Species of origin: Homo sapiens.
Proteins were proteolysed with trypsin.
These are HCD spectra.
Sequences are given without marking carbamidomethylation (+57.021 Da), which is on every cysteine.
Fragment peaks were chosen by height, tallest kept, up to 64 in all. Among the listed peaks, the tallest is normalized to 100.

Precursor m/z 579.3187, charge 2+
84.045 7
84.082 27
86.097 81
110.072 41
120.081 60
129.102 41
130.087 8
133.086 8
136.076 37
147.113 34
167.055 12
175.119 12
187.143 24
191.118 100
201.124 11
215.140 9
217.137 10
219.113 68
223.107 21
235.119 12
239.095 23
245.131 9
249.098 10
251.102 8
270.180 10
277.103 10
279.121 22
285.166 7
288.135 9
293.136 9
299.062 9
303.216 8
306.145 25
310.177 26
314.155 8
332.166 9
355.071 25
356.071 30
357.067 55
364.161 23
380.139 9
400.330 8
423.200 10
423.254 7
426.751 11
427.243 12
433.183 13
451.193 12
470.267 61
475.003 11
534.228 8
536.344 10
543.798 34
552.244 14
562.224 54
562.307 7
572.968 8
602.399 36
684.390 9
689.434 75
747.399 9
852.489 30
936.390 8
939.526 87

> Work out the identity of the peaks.
147.113 [y1 +K], 303.216 [y2 +R], 602.399 [y5 +SVL], 689.434 [y6 +S], 852.489 [y7 +Y], 426.751 [y7^2], 939.526 [y8 +S], 470.267 [y8^2], 543.798 [y9^2 +F], 219.113 [b2 +AF], 306.145 [b3 +S], 129.102 [y1-18], 130.087 [y1-17], 288.135 [b3-18], 191.118 [a2], 223.107 [int. SY-28], 251.102 [int. SY], 84.082 [immonium K-17], 86.097 [immonium L/I], 120.081 [immonium F], 136.076 [immonium Y]

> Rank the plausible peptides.
AFSYSSVLRK
How sure: 99%